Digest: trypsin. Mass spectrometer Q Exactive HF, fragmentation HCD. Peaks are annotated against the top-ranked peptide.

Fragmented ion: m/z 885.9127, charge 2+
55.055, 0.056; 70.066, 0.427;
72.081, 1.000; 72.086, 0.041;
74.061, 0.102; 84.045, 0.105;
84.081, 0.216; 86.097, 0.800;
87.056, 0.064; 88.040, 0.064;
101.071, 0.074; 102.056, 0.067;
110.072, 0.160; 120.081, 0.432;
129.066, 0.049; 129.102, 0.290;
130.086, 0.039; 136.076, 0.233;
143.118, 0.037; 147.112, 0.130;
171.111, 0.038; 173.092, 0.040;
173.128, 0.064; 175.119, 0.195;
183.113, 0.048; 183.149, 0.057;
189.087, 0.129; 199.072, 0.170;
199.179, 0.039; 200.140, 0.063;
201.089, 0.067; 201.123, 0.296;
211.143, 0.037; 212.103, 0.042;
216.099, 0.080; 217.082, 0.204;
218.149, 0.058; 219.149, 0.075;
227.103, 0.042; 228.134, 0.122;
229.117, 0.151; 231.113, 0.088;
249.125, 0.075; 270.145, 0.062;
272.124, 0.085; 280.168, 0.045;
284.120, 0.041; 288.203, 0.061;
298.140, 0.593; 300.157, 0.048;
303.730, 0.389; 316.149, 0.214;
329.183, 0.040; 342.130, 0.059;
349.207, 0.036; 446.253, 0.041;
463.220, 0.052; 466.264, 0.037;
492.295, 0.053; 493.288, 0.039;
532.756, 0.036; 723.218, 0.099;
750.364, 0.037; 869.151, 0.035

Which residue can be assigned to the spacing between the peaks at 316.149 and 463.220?
The distance between the peaks is 147.071, which fits the residue mass of phenylalanine (F), 147.068.

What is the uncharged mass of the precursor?
It comes to 1769.811 Da, via (m/z − 1.00728) × 2.

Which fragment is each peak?
175.119 (y1), 288.203 (y2), 492.295 (y4), 217.082 (b2), 316.149 (b3), 463.220 (b4), 199.072 (b2-H2O), 298.140 (b3-H2O), 88.040 (a1), 189.087 (a2), 173.128 (internal TV-CO), 183.113 (internal TV-H2O), 200.140 (internal NL-CO), 201.123 (internal TV), 216.099 (internal TN), 228.134 (internal NL), 229.117 (internal LD), 231.113 (internal FT-H2O), 249.125 (internal FT), 329.183 (internal TNL), 72.081 (immonium V), 74.061 (immonium T), 84.045 (immonium E-H2O), 86.097 (immonium L/I), 87.056 (immonium N), 102.056 (immonium E), 120.081 (immonium F)

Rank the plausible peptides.
DTVFTNLDDEEGFIR, 0.99

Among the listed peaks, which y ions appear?
y1, y2 and y4.